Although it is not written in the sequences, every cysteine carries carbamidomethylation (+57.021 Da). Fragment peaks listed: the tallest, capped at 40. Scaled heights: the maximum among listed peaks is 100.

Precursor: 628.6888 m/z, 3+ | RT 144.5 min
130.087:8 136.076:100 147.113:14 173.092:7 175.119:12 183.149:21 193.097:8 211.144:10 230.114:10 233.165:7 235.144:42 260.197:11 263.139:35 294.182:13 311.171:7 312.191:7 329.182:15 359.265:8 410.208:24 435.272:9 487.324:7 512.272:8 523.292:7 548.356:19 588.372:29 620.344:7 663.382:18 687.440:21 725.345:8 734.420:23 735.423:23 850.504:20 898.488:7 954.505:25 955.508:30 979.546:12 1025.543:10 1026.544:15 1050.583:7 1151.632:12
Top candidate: VYFLPITAEYVTQVIK [near certain]
Theoretical neutral mass: 1883.0444 Da; Precursor error: +0.1 ppm; Matched intensity: 68%; Bond coverage: 14 of 15; Residues whose order the peaks leave open: V1-Y2
Assigned peaks: [(130.087, "y1-17"), (136.076, "imm(Y)"), (147.113, "y1"), (173.092, "TA internal"), (183.149, "LP-28 internal"), (211.144, "LP internal"), (230.114, "TQ internal"), (235.144, "a2"), (260.197, "y2"), (263.139, "b2"), (294.182, "PIT-18 internal"), (311.171, "VTQ-18 internal"), (312.191, "PIT internal"), (329.182, "VTQ internal"), (359.265, "y3"), (410.208, "b3"), (487.324, "y4"), (512.272, "PITAE internal"), (523.292, "b4"), (588.372, "y5"), (620.344, "b5"), (687.440, "y6"), (850.504, "y7"), (979.546, "y8"), (1050.583, "y9"), (1151.632, "y10")]

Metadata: The biological material was derived from Dicentrarchus labrax. The proteins were cleaved with trypsin. Source instrument: Q Exactive.